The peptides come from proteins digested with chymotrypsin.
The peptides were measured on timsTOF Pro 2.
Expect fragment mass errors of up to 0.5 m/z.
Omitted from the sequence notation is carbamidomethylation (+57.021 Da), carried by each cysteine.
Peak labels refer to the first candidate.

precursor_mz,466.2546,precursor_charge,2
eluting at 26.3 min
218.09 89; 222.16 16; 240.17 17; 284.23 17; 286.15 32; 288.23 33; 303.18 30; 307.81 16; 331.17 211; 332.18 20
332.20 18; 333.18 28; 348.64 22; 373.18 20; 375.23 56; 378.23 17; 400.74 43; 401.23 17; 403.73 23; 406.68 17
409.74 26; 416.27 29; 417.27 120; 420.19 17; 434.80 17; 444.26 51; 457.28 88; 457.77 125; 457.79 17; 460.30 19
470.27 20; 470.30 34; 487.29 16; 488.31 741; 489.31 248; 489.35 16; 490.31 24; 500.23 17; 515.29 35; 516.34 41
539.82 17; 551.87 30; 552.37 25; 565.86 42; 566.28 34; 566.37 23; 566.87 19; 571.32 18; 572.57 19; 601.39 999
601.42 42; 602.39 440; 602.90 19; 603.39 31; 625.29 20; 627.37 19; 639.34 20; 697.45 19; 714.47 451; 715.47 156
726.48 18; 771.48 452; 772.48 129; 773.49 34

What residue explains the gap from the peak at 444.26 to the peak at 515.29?
A difference of 71.03 is observed; it matches alanine (A), residue mass 71.04.

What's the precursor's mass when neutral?
Using (m/z − 1.00728) × 2, the mass is 930.495 Da.

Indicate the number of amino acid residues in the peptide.
Peptide length = 8 residues.

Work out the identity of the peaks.
  288.23 y2
  417.27 y3
  488.31 y4
  601.39 y5
  714.47 y6
  771.48 y7
  218.09 b2
  331.17 b3
  444.26 b4
  515.29 b5
  470.30 y4-H2O
  303.18 a3
  416.27 a4
  457.28 precursor-H2O^2
  489.31 y4 M+1
  715.47 y6 M+1
  772.48 y7 M+1

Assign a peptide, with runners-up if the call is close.
CGLLAERL
Match probability: 99%

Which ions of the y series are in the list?
y2, y3, y4, y5, y6 and y7.